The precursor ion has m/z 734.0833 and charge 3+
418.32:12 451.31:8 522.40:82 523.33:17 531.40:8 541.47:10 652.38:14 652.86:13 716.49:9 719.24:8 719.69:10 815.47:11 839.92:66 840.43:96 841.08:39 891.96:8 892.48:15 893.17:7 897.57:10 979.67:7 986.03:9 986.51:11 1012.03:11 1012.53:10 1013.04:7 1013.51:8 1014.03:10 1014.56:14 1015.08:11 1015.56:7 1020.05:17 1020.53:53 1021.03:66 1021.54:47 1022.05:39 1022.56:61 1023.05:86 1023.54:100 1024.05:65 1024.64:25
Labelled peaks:
418.32	b1
451.31	y1
522.40	y2
523.33	y2 M+1
531.40	b2
652.38	b8^2
716.49	y4-H2O
840.43	b11^2
891.96	y12^2
897.57	y5
Leading candidate: [+304.2071]-LLNTWTNRYPDAK[+304.2071]
Confidence: high
Alternative assignments: none in contention
Molecular formula: C88[13C]14H160N22[15N]4O27 | Monoisotopic mass: 2199.2297 Da | Share of listed intensity explained: 24% | Bond coverage: 5 of 12 | From protein: DNA-dependent protein kinase catalytic subunit (PRKDC, P78527) | Protein's organism: Homo sapiens | Measured neutral mass: 2199.228 Da | Order not fixed by the main ion series: N3-R8, Y9-D11

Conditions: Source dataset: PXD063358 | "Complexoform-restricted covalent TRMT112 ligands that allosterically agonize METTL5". This one is from Homo sapiens. Sample conditions: strain: Ramos; material: cells; extract: streptavidin enrichment of probe-labelled proteins (protein-directed ABPP); method: TMT multiplex, MS3, Orbitrap; multiplexed conditions: DMSO or competitors FWG-1A, FWG-1B, FWG-2A, FWG-2B (50 µM, 3 h) followed by alkyne probes FWG-3A, FWG-3B, FWG-4A, FWG-4B (10 µM, 1 h); fraction: 01. Proteins were cut into peptides with trypsin. Fragmentation by CID. MS2 resolution: low (0.5 m/z tolerance).